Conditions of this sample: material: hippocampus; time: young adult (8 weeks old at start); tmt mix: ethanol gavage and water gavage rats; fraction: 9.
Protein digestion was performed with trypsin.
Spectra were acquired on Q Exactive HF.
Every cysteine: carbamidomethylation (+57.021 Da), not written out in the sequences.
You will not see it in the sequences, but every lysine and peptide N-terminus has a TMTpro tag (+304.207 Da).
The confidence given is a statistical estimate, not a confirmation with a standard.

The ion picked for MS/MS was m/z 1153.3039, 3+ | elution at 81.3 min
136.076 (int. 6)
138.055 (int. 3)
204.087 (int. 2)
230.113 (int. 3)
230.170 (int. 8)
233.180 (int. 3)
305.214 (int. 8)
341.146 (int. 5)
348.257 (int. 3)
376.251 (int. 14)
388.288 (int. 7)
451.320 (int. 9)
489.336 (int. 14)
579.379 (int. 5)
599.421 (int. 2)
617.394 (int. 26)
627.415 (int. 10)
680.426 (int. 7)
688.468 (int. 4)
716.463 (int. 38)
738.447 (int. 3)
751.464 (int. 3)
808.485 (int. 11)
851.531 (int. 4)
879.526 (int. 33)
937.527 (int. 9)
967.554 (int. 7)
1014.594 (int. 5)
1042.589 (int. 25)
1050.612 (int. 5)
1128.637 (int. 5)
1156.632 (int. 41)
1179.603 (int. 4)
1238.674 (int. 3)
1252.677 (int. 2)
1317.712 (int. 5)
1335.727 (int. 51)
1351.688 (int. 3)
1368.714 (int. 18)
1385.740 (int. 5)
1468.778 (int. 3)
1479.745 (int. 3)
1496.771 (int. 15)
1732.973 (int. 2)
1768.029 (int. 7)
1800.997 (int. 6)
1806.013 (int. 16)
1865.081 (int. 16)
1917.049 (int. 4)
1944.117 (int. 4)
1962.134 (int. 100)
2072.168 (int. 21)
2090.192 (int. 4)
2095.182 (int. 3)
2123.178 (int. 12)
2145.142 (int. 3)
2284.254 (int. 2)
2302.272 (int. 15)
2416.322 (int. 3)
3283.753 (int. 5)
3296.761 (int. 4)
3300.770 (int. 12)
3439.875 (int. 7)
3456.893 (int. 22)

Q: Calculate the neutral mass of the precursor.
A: The neutral mass is 3456.890 Da, from (m/z − 1.00728) × 3.

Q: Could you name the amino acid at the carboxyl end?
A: Lysine, symbol K.

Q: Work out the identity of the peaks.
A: 1962.134: y13+ | 1335.727: y10+ | 1156.632: b7+ | 716.463: b4+ | 879.526: b5+ | 617.394: b3+ | 1042.589: b6+ | 2072.168: y14-H2O+ | 1368.714: b9+ | 1865.081: y12+ | 1496.771: b10+ | 2302.272: y16+ | 376.251: b1+ | 489.336: b2+ | 2123.178: b13+ | 808.485: y5+ | 627.415: internal PPK | 451.320: y1+ | 937.527: y6+ | 305.214: whole tag | 1768.029: y11+ | 680.426: y3+ | 967.554: internal PDQPPK | 136.076: imm(Y) | 1050.612: y7+ | 1128.637: a7+ | 341.146: internal PDQ | 1014.594: a6+ | 579.379: y2+ | 1317.712: y10-H2O+ | 2090.192: y14+ | 851.531: a5+ | 688.468: a4+ | 1944.117: y13-H2O+ | 1238.674: y9+ | 1479.745: b10-NH3+ | 1468.778: a10+ | 1351.688: b9-NH3+ | 751.464: y4+ | 2095.182: a13+ | 348.257: a1+ | 230.113: internal TQ | 2416.322: y17+ | 2284.254: y16-H2O+ | 1252.677: b17-NH3++

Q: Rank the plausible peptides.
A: AIQVYYNPDQPPKPGMIEGATQK, probability 0.99

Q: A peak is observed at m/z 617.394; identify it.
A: m/z 617.394 is identified as b3+, representing the first 3 residues (AIQ), charge 1+.

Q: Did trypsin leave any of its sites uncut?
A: Zero missed sites.